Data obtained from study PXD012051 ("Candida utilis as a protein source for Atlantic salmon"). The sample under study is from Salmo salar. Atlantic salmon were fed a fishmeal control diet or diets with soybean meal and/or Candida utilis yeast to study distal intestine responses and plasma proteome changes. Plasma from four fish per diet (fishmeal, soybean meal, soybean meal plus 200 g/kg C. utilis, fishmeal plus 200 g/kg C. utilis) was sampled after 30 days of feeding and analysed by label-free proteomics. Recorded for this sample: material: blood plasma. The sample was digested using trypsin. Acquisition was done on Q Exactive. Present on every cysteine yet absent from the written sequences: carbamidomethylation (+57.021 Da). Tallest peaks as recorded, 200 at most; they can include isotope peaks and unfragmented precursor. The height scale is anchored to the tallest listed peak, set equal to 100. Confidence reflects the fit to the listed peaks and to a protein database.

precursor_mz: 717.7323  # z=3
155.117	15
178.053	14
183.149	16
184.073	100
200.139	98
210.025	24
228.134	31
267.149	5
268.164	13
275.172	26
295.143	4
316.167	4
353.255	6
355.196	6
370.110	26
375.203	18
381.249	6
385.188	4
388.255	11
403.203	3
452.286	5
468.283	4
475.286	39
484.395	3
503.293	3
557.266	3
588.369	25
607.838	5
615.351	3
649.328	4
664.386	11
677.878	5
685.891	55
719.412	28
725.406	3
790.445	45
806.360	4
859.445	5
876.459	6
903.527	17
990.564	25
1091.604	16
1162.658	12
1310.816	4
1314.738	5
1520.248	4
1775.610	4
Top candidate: NIFFSPLGIATSLAMLSLGAK
Reliability: 0.99
Calculated monoisotopic mass: 2150.1809 Da
Precursor mass error: -2.7 ppm
Bonds covered: 13 of 20
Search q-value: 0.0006
From protein: Alpha-1-antitrypsin homolog (LOC106608112, A0A1S3SAE4)
Position in protein: 83-103
Residues the ladder does not order: N1-I2, F4-G8, G19-K21
Fragment ions: 200.139 a2, 790.445 y8, 475.286 y5, 228.134 b2, 719.412 y7, 275.172 y3, 588.369 y6, 990.564 y10, 375.203 b3, 903.527 y9, 1091.604 y11, 268.164 PLG internal, 1162.658 y12, 388.255 y4, 355.196 SPLG internal, 876.459 b8, 381.249 PLGI internal, 859.445 b8-NH3, 267.149 FF-CO internal, 452.286 PLGIA internal, 1314.738 y14-H2O, 295.143 FF internal, 316.167 LAM internal, 403.203 SLAM internal